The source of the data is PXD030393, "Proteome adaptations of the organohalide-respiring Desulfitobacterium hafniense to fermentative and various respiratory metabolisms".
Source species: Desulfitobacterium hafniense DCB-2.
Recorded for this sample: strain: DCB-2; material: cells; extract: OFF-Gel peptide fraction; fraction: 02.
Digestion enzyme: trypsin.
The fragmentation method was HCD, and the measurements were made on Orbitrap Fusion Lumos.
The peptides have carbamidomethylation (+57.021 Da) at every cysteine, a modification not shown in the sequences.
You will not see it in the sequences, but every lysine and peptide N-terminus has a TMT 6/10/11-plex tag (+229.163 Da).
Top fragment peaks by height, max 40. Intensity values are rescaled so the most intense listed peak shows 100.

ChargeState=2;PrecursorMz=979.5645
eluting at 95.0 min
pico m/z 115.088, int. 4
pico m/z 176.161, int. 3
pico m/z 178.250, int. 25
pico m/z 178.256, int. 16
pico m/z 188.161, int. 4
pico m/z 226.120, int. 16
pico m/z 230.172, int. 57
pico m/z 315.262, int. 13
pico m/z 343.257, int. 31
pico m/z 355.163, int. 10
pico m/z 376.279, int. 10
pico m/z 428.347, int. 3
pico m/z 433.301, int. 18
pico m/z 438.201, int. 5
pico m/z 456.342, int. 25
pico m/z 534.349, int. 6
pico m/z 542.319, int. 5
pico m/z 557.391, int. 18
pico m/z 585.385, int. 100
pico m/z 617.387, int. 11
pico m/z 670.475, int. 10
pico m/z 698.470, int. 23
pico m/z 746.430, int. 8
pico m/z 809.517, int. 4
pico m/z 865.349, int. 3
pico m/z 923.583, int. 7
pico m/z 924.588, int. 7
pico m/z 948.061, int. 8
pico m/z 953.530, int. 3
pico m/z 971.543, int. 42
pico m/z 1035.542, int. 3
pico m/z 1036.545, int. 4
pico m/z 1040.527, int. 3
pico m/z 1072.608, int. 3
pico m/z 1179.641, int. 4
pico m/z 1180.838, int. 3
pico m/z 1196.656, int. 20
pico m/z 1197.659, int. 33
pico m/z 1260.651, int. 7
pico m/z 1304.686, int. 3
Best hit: LLEIPQPQEM[Oxidation]TGK (near certain, 99%)
Modified residues: oxidation on M10 | Formula: C81[13C]8H150N18[15N]2O26S | Precursor error: +9.4 ppm | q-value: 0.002 | Source protein: 2,3-bisphosphoglycerate-independent phosphoglycerate mutase (gpmI, B8FXW0) | Location: 495-507 | Order taken from the database: P5-Q6, P7-M10
Annotated peaks: {"376.28": "y_1", "433.30": "y_2", "534.35": "y_3", "1035.54": "y_7", "1260.65": "y_9", "343.26": "b_1", "456.34": "b_2", "585.39": "b_3", "698.47": "b_4", "923.58": "b_6", "617.39": "y_4-64", "746.43": "y_5-64", "971.54": "y_7-64", "1196.66": "y_9-64", "315.26": "a_1", "428.35": "a_2", "557.39": "a_3", "670.48": "a_4", "226.12": "internal-PQ", "355.16": "internal-PQE", "230.17": "tag ion", "924.59": "b_6 isotope"}